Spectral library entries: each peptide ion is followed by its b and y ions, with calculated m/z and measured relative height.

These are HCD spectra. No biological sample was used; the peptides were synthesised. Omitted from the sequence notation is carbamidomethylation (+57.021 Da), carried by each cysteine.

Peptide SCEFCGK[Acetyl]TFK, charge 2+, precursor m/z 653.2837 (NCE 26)
147.11  8 = y1, 248.07  73 = b2, 294.18  10 = y2, 377.11  43 = b3, 391.70  3 = y6^2
395.23  19 = y3, 465.23  2 = y7^2, 524.18  10 = b4, 565.33  6 = y4, 609.77  18 = y9^2
622.36  42 = y5, 684.21  3 = b5, 782.39  66 = y6, 911.34  2 = b7, 929.45  86 = y7
1012.39  1 = b8, 1058.50  100 = y8

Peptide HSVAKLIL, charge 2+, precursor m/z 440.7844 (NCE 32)
132.10  31 = y1, 225.10  87 = b2, 245.19  53 = y2, 262.15  7 = b5^2, 318.70  100 = b6^2
324.17  43 = b3, 375.24  46 = b7^2, 395.20  68 = b4, 486.36  10 = y4, 523.30  79 = b5
557.40  7 = y5, 636.38  78 = b6, 743.50  6 = y7, 749.47  4 = b7

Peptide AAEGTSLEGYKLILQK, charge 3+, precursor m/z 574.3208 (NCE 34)
143.08  100 = b2, 147.11  43 = y1, 272.12  8 = b3, 275.17  22 = y2, 329.15  7 = b4
371.76  2 = y6^2, 388.26  42 = y3, 453.29  2 = y7^2, 481.81  18 = y8^2, 501.34  20 = y4
546.33  26 = y9^2, 602.87  30 = y10^2, 614.42  21 = y5, 646.38  50 = y11^2, 696.91  18 = y12^2
725.42  71 = y13^2, 742.52  17 = y6, 789.94  46 = y14^2, 825.46  9 = y15^2, 905.58  10 = y7
962.60  45 = y8, 1091.65  36 = y9, 1204.73  10 = y10, 1291.76  8 = y11

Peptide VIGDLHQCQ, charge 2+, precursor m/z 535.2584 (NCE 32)
147.08  23 = y1, 213.16  22 = b2, 270.18  2 = b3, 307.11  6 = y2, 385.21  2 = b4
435.17  11 = y3, 485.72  4 = y8^2, 572.22  24 = y4, 635.35  2 = b6, 685.31  30 = y5
763.41  1 = b7, 800.34  7 = y6, 857.36  100 = y7, 923.44  2 = b8, 970.44  16 = y8